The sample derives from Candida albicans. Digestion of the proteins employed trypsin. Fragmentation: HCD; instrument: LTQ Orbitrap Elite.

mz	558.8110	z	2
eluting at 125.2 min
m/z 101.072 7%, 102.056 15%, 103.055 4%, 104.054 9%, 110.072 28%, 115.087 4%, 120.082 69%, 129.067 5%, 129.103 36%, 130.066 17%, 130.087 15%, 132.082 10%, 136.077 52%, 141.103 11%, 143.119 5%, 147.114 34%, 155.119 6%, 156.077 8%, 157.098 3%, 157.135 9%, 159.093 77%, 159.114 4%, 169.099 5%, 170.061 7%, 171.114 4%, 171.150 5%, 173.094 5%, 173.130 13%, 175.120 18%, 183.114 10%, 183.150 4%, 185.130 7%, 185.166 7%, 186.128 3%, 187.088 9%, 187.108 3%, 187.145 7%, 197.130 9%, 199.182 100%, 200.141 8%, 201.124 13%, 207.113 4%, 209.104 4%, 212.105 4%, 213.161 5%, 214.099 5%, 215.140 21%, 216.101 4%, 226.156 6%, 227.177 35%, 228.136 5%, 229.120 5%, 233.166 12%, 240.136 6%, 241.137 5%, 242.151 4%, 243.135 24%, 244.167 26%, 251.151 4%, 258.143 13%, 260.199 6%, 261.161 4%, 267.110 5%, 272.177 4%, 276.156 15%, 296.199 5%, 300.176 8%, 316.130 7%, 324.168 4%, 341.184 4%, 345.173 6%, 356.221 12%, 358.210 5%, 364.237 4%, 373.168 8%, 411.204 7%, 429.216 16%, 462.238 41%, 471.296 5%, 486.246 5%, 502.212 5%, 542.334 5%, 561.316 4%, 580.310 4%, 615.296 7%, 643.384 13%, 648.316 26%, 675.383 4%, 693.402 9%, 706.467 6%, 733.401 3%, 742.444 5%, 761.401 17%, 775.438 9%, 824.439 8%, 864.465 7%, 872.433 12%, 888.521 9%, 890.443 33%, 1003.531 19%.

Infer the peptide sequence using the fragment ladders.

The precursor at m/z 558.8110 with charge 2+ has a neutral mass of 1115.607 Da.

y series, C-terminal end first, starting from the mass of water plus a proton (19.018):
y1 147.114: +128.096 = K
y2 276.156: +129.042 = E
y3 462.238: +186.082 = W
y4 648.316: +186.078 = W
y5 761.401: +113.085 = L/I
y6 890.443: +129.042 = E
y7 1003.531: +113.088 = L/I
Remainder from the last y ion to MH+: 113.08 = L/I

Start at 1.007 (a proton) and follow the b series from the N-terminus:
b2 227.177: +226.170 = maybe L/I + L/I
b3 356.221: +129.044 = E

matched_peptide = ILELWWEK; calculated_mass = 1115.602 Da. The masses do not tell L from I, so that choice is not read from the ladders.

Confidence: 99%
Fragment annotation:
imm. E	102.056
y(1)-H2O	129.103
y(1)-NH3	130.087
y(1)	147.114
imm. W	159.093
a(2)	199.182
b(2)	227.177
y(2)-H2O	258.143
y(2)	276.156
b(3)	356.221
ELW-H2O internal	411.204
ELW internal	429.216
y(3)	462.238
WWE internal	502.212
ELWW internal	615.296
y(4)	648.316
y(5)	761.401
y(6)-H2O	872.433
y(6)	890.443
y(7)	1003.531